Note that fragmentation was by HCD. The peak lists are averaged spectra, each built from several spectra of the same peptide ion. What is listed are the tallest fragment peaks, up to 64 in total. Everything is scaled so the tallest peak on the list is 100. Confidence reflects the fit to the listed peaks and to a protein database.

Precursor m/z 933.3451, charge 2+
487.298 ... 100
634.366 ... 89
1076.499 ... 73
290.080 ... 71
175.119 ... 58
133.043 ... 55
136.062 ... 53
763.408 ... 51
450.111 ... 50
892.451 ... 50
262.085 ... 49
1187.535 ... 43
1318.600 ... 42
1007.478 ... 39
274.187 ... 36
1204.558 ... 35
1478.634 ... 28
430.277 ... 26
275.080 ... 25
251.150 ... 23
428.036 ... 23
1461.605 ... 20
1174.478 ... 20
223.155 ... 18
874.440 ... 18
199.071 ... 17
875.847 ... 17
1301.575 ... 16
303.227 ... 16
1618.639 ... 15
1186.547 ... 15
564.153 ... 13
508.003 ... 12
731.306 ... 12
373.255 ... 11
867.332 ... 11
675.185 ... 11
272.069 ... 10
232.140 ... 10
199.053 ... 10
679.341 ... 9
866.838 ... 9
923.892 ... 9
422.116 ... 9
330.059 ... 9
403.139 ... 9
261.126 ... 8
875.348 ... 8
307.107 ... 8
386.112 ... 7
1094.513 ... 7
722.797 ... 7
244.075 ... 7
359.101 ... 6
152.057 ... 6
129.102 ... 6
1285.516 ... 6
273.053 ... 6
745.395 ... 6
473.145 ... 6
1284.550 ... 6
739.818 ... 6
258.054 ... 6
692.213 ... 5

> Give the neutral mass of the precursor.
1864.676 Da, found by subtracting 1.00728 from the m/z and multiplying the difference by 2.

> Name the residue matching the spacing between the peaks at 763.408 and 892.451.
The distance between the peaks is 129.043, which fits the residue mass of glutamate (E), 129.043.

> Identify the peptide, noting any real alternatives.
C[Carbamidomethyl]EC[Carbamidomethyl]NQS[Phospho]DEEFGGVVR, probability 99%

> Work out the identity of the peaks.
133.043 = a1 | 175.119 = y1 | 262.085 = a2 | 272.069 = b2-H2O | 274.187 = y2 | 275.080 = int C[Carbamidomethyl]N | 290.080 = b2 | 373.255 = y3 | 403.139 = int C[Carbamidomethyl]NQ | 422.116 = a3 | 430.277 = y4 | 450.111 = b3 | 487.298 = y5 | 564.153 = b4 | 634.366 = y6 | 675.185 = b5-NH3 | 692.213 = b5 | 739.818 = y13-H3PO4++ | 745.395 = y7-H2O | 763.408 = y7 | 874.440 = y8-H2O | 892.451 = y8 | 1007.478 = y9 | 1076.499 = y10-H3PO4 | 1174.478 = y10 | 1204.558 = y11-H3PO4 | 1285.516 = y11-NH3 | 1318.600 = y12-H3PO4 | 1478.634 = y13-H3PO4

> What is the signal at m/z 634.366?
The ion observed at m/z 634.366 is y6. It represents the last 6 residues (FGGVVR), charge 1+.

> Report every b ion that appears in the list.
b2, b3, b4 and b5.